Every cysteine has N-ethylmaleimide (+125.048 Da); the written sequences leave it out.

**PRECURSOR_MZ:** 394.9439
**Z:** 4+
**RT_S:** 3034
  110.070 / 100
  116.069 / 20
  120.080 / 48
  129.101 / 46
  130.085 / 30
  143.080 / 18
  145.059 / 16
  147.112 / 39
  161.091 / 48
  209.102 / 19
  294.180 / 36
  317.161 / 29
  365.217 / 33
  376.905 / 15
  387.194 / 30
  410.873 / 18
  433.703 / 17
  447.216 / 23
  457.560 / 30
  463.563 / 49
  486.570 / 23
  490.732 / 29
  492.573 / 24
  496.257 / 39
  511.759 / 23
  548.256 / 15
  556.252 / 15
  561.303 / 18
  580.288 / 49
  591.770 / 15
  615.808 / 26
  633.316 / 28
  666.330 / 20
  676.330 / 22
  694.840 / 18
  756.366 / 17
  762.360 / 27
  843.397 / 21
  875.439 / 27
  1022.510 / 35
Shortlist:
* TSGTAHFLEHMAFK 99%
Elemental formula: C71H105N19O20S; Monoisotopic mass: 1575.7504 Da; Share of listed intensity explained: 74%; Cleavages seen: 13 of 13; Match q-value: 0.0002; Precursor neutral mass: 1575.746 Da; Residues whose order the peaks leave open: none
Peak annotations: y1 (147.112); y2 (294.180); y3 (365.217); y4 (496.257); y5 (633.316); y5²⁺ (317.161); y6 (762.360); y7 (875.439); y8 (1022.510); y8²⁺ (511.759); y9²⁺ (580.288); y9³⁺ (387.194); y10²⁺ (615.808); y10³⁺ (410.873); y11²⁺ (666.330); y12²⁺ (694.840); y12³⁺ (463.563); y13³⁺ (492.573); y1-H2O (129.101); y1-NH3 (130.085); a2 (161.091); int(SG) (145.059); int(AH) (209.102); immonium H (110.070); immonium F (120.080)

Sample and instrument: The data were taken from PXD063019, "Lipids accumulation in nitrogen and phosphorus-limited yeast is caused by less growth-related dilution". Species listed for the study: Yarrowia lipolytica and Rhodotorula toruloides. Sample conditions: strain: IFO0880; material: cells; method: label-free data-dependent acquisition, Orbitrap Fusion Lumos. The digest was prepared with trypsin. Acquired with HCD fragmentation.